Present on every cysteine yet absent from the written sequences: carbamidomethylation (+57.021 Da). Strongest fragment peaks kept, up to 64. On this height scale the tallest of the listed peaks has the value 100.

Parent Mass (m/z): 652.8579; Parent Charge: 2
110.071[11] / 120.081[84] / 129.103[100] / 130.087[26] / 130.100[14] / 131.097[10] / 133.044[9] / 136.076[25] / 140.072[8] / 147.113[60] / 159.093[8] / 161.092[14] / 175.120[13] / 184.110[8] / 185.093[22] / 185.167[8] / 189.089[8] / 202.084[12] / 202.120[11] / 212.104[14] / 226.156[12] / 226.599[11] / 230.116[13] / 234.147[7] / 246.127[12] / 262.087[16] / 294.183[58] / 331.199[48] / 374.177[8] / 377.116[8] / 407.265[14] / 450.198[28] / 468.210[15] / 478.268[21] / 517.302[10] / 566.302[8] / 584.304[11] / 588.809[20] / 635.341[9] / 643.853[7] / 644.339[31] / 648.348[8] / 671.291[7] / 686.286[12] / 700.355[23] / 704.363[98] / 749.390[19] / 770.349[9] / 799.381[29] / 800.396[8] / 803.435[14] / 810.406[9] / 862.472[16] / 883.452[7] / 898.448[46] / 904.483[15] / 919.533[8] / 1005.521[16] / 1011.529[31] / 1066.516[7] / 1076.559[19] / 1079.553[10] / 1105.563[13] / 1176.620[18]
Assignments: y1 +K = 147.113, y2 +F = 294.183, y3 +I = 407.265, y8 = 919.533, y9 +C = 1079.553, y10 +P = 1176.620, y10²⁺ = 588.809, b2 +KP = 226.156, b6 = 686.286, b7 +I = 799.381, b8 +V = 898.448, b9 +I = 1011.529, y1-H2O = 129.103, y1-NH3 = 130.087, precursor-H2O²⁺ = 643.853, precursor-NH3²⁺ = 644.339, imm(F) = 120.081, imm(C(cam)) = 133.044
Suggested sequence: KPCANDIVIFK, almost certain
Calculated mass: 1303.6958 Da | Precursor mass error: +4.1 ppm | Cleavages seen: 8 of 10 | Order taken from the database: A4-D6
Another precursor seems to contribute: QTATTVPEFPSK (2+), giving b2 = 230.116, y2 = 234.147, y3 = 331.199, y4 = 478.268, y6 = 704.363, y7 = 803.435, y8 = 904.483, y10 = 1076.559

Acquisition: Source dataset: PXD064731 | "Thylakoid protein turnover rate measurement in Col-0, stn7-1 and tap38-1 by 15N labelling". Derived from Arabidopsis thaliana. Recorded for this sample: strain: Col-0; genotype: wild type; treatment: 15N metabolic labelling. Protein cleavage by trypsin. Instrument used: Orbitrap Exploris 240. Fragmentation used: HCD.